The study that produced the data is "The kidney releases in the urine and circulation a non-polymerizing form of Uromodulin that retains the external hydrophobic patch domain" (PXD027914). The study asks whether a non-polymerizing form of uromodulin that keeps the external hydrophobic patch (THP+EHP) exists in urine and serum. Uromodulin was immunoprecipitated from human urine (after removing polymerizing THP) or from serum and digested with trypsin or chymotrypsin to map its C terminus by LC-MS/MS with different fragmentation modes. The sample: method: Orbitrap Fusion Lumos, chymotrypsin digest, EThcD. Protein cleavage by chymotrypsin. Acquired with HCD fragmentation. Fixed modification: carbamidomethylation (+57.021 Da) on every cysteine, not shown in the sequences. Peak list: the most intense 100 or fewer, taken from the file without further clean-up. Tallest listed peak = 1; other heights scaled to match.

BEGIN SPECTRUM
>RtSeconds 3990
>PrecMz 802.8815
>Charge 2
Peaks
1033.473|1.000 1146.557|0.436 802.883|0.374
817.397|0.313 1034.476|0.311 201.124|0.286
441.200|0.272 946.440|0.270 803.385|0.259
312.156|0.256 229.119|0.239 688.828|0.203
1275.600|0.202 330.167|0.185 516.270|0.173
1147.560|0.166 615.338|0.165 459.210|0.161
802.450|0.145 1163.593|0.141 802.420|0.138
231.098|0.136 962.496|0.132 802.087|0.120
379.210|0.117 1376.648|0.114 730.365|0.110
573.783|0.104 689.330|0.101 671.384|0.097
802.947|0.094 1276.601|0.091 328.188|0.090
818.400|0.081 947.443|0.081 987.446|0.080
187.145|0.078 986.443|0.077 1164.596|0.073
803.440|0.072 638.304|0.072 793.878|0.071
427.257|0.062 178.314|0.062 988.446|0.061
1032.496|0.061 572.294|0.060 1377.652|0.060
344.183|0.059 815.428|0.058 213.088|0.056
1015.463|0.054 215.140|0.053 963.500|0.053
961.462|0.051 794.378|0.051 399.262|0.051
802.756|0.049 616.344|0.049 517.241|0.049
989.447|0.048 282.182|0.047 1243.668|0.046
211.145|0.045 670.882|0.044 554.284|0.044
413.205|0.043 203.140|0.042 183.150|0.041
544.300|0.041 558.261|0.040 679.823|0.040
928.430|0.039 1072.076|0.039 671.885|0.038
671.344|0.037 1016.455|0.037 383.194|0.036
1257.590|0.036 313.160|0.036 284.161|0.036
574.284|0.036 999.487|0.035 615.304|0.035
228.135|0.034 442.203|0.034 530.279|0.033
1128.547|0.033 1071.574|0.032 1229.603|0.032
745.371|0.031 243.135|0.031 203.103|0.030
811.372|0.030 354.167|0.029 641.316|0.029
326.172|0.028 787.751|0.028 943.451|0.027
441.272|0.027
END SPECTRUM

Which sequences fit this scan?
N(deam)LTELSESDVHRGF 0.99

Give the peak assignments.
y9 1033.47, y10 1146.56, precursor++ 802.88, y7 817.40, y9 13C 1034.48, a2 201.12, b4-H2O 441.20, y8 946.44, precursor++ 13C 803.39, b3-H2O 312.16, b2 229.12, y12++ 688.83, y11 1275.60, b3 330.17, y4 516.27, y10 13C 1147.56, y5 615.34, b4 459.21, int(TE) 231.10, y3 379.21, y12 1376.65, y6 730.37, y10++ 573.78, y12++ 13C 689.33, y11 13C 1276.60, y7 13C 818.40, y8 13C 947.44, int(LT-CO) 187.15, y11++ 638.30, precursor-H2O++ 793.88, b5 572.29, y12 13C 1377.65, int(LTE) 344.18, int(TE-H2O) 213.09, y9-H2O 1015.46, int(LT) 215.14, precursor-H2O++ 13C 794.38, y5 13C 616.34, y9++ 517.24, b5-H2O 554.28, a5 544.30, y12-H2O++ 679.82, y8-H2O 928.43, y11-H2O 1257.59, b3-H2O 13C 313.16, y10++ 13C 574.28, b4-H2O 13C 442.20, y10-H2O 1128.55, y13++ 745.37, int(EL) 243.14, int(TE-CO) 203.10, b6-H2O 641.32, int(LTE-H2O) 326.17

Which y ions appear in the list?
y3, y4, y5, y6, y7, y8, y9, y10, y11, y12 and y13.

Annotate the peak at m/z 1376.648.
The identity of the m/z 1376.648 peak is y12: the last 12 residues (TELSESDVHRGF), charge 1+.

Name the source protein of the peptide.
Kallistatin (SERPINA4, P29622), residues 108 to 121.

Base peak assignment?
m/z 1033.473 is assigned as y9, that is, the last 9 residues (SESDVHRGF), charge 1+.